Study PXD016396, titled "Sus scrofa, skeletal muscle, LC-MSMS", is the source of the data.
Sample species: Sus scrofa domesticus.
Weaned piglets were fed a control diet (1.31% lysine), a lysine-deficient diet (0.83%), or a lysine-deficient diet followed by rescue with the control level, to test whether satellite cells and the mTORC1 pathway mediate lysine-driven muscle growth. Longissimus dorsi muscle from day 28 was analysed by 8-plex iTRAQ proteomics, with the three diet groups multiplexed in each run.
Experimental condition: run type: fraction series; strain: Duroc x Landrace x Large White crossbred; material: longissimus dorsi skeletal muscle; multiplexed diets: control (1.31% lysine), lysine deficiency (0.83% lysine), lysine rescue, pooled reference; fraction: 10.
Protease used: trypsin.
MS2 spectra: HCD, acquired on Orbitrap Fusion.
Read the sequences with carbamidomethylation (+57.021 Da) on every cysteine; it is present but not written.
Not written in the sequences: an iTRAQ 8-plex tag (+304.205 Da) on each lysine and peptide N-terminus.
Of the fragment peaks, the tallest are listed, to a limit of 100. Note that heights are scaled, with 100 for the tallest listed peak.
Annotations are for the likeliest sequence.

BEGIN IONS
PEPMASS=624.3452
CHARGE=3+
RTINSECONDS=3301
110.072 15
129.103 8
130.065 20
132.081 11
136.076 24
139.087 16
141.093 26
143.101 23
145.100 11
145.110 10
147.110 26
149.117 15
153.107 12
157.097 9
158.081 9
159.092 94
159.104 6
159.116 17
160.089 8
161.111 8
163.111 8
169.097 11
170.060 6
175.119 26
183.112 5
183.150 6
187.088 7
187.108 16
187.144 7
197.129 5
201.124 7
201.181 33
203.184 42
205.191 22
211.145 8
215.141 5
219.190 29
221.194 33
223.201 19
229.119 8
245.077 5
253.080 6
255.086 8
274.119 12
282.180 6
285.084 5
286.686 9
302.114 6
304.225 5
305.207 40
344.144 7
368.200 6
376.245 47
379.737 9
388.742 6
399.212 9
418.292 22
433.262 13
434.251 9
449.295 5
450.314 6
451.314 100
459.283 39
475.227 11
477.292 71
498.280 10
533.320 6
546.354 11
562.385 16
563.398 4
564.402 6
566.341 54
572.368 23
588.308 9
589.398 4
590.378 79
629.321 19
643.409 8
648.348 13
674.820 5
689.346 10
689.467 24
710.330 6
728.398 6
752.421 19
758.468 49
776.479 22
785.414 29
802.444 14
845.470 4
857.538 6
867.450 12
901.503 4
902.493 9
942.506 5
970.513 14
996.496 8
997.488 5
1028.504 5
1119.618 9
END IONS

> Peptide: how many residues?
Peptide length = 11 residues.

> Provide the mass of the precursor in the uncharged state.
Subtract 1.00728 from the m/z and multiply the result by 3: 1870.014 Da.

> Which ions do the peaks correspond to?
y1 +K (451.314), y2 +D (566.341), y3 +W (752.421), y4 +D (867.450), y5 +E (996.496), b1 +A (376.245), b2 +T (477.292), b3 +I (590.378), b5 +VS (776.479), b8 +VED (1119.618), y3-NH3 2+ (368.200), y9-NH3 2+ (689.346), b2-H2O (459.283), b3-H2O (572.368), b5-H2O (758.468), b6-H2O (857.538), a2 (449.295), a3 (562.385), internal-VED (344.144), immonium W (159.092)

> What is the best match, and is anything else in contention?
* ATIVSVEDWDK	99%